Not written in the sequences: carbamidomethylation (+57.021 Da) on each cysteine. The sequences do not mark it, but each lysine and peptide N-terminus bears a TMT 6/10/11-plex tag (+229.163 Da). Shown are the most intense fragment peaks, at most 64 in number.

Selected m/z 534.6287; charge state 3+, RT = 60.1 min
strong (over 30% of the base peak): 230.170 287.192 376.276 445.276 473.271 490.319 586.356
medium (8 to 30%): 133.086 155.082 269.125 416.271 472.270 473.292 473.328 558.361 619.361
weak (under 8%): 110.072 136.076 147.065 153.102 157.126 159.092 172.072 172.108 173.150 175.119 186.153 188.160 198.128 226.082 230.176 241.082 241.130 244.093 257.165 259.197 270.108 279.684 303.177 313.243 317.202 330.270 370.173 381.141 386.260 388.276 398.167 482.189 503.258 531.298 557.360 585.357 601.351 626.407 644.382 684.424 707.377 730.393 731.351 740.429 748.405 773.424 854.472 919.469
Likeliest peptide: GWIPGNEENK, 0.99
Elemental formula: C66[13C]8H114N16[15N]2O21; Precursor error: +1.7 ppm; Backbone bonds with an ion: 9 of 9; Taxon: Homo sapiens
Fragment matches: internal-PG 155.08, imm W 159.09, internal-GN 172.07, internal-NE-H2O 226.08, intact tag 230.17, internal-NE 244.09, a1 259.20, internal-PGN 269.13, b1 287.19, y1 376.28, internal-PGNE 398.17, a2 445.28, b2 473.27, y2-NH3 473.29, y2 490.32, a3 558.36, b3 586.36, y3-H2O 601.35, y3 619.36, y4-H2O 730.39, b5 740.43, y4 748.41, b6 854.47, y6 919.47

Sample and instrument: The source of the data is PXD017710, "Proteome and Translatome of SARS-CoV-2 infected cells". The sample was taken from Homo sapiens. Recorded for this sample: run type: fraction series; material: cells; fraction: 4. Digestion of the proteins employed trypsin. MS instrument: Q Exactive HF | fragmentation: HCD.